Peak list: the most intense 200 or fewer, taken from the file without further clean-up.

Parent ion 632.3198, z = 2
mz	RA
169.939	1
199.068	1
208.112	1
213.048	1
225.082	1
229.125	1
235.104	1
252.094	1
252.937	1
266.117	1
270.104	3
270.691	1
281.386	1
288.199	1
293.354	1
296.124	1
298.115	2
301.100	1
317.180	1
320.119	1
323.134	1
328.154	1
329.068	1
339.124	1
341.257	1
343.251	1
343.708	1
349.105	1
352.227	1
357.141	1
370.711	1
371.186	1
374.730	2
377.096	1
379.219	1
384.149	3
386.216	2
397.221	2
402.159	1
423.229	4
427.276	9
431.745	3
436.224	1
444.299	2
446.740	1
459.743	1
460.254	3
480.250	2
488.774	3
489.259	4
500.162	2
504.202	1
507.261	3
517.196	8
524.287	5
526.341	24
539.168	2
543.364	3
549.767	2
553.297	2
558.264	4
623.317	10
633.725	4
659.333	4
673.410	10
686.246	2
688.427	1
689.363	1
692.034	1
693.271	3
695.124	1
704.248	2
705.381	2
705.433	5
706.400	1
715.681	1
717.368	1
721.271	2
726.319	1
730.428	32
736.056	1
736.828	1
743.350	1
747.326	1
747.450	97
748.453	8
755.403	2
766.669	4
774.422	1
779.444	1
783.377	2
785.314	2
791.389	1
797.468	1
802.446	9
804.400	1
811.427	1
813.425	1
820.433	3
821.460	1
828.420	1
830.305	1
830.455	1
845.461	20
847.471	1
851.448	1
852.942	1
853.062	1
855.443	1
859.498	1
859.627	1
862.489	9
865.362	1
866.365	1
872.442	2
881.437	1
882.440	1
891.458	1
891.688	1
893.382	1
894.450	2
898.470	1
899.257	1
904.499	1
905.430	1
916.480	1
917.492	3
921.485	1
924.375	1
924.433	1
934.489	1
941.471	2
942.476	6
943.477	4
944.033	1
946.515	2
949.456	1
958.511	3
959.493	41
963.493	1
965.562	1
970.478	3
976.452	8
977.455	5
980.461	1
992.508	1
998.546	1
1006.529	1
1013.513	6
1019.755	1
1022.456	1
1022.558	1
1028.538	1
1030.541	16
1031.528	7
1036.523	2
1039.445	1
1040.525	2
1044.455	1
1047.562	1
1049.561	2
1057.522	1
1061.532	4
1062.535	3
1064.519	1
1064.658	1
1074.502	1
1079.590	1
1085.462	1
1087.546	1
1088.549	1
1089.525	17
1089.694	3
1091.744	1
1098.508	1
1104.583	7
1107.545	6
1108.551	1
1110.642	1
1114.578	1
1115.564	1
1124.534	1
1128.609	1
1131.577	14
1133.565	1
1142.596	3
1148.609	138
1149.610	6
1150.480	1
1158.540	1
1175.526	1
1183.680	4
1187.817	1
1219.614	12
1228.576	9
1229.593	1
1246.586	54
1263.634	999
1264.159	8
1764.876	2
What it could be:
1. DTANDGFVRLR	90%
Elemental formula: C53H86N18O18; Precursor error: -9.3 ppm; Intensity explained: 83%; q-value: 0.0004; Observed mass: 1262.625 Da; Stretches of unproven order: G6-F7
Peak assignments: 199.068 [b2-H2O], 270.104 [b3-H2O], 288.199 [y2], 320.119 [internal-DGF], 384.149 [b4-H2O], 402.159 [b4], 423.229 [y7-NH3++], 427.276 [y3-NH3], 431.745 [y7++], 444.299 [y3], 480.250 [y8-NH3++], 488.774 [y8++], 500.162 [b5-NH3], 517.196 [b5], 524.287 [y9++], 526.341 [y4-NH3], 543.364 [y4], 623.317 [prec-H2O++], 673.410 [y5-NH3], 704.248 [b7-NH3], 721.271 [b7], 730.428 [y6-NH3], 747.450 [y6], 748.453 [y6 13C], 845.461 [y7-NH3], 862.489 [y7], 958.511 [y8-H2O], 959.493 [y8-NH3], 976.452 [b9], 977.455 [b9 13C], 1030.541 [y9-NH3], 1031.528 [y9-NH3 13C], 1047.562 [y9], 1061.532 [a10], 1062.535 [a10 13C], 1089.525 [b10], 1131.577 [y10-NH3], 1148.609 [y10], 1149.610 [y10 13C], 1263.634 [prec]

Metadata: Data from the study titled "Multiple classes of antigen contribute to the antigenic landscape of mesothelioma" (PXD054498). The analysed material came from Homo sapiens. Sample conditions: material: pleural effusion cells; clinical group: epithelioid malignant pleural mesothelioma; extract: HLA class I peptides (W6/32 immunoprecipitation). Peptides analyzed as is, no protease digest. The mass spectrometer was Bruker Daltonics timsTOF series.